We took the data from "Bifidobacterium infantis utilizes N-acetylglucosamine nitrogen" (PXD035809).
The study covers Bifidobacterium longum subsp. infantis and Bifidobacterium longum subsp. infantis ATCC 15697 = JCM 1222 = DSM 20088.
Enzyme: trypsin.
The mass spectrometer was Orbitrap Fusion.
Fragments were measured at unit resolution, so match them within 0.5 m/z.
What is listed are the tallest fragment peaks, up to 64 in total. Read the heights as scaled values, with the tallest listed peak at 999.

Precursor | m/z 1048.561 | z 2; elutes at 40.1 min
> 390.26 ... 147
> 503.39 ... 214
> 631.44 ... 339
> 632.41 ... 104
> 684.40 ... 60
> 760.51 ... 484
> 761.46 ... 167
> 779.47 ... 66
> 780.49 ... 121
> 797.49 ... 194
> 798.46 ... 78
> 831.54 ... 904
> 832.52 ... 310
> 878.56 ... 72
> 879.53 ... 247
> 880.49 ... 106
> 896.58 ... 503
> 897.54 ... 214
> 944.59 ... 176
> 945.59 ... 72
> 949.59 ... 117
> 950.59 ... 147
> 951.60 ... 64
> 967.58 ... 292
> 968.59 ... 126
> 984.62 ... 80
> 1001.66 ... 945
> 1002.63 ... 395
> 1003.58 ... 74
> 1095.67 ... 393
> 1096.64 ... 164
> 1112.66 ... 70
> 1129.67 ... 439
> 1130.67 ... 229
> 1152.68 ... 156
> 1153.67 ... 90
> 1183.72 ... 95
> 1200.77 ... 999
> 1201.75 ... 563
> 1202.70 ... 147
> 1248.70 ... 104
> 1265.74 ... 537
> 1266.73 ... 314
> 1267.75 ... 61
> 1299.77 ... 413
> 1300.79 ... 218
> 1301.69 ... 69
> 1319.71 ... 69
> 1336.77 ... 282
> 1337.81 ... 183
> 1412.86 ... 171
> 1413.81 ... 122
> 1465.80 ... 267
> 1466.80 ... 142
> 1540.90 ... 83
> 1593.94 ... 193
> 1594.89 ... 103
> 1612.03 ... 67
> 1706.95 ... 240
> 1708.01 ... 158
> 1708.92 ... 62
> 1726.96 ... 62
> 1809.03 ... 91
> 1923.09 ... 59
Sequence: NAALDAQLVAQGIAEQLTNR, 99%
Modifications: none | Backbone bonds with an ion: 14 of 19 | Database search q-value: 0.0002 | Source protein: Small ribosomal subunit protein uS3 (rpsC, B7GND4) | Residues: 112-131 | Species: Bifidobacterium longum | Observed mass: 2095.107 Da | Residues the ladder does not order: N1-L4, T18-R20
Peak annotations:
y3: 390.26
y4: 503.39
y5: 631.44
y5 isotope: 632.41
b7: 684.40
y6: 760.51
y6 isotope: 761.46
b8-H2O: 779.47
b8-NH3: 780.49
b8: 797.49
b8 isotope: 798.46
y7: 831.54
y7 isotope: 832.52
b9-H2O: 878.56
b9-NH3: 879.53
b9-NH3 isotope: 880.49
b9: 896.58
b9 isotope: 897.54
y8: 944.59
y8 isotope: 945.59
b10-H2O: 949.59
b10-NH3: 950.59
b10-NH3 isotope: 951.60
b10: 967.58
b10 isotope: 968.59
y9-NH3: 984.62
y9: 1001.66
y9 isotope: 1002.63
b11: 1095.67
b11 isotope: 1096.64
y10-NH3: 1112.66
y10: 1129.67
y10 isotope: 1130.67
b12: 1152.68
b12 isotope: 1153.67
y11-NH3: 1183.72
y11: 1200.77
y11 isotope: 1201.75
b13-NH3: 1248.70
b13: 1265.74
b13 isotope: 1266.73
y12: 1299.77
y12 isotope: 1300.79
b14-NH3: 1319.71
b14: 1336.77
b14 isotope: 1337.81
y13: 1412.86
y13 isotope: 1413.81
b15: 1465.80
b15 isotope: 1466.80
y14: 1540.90
b16: 1593.94
y15: 1612.03
b17: 1706.95
b17 isotope: 1708.01
y16: 1726.96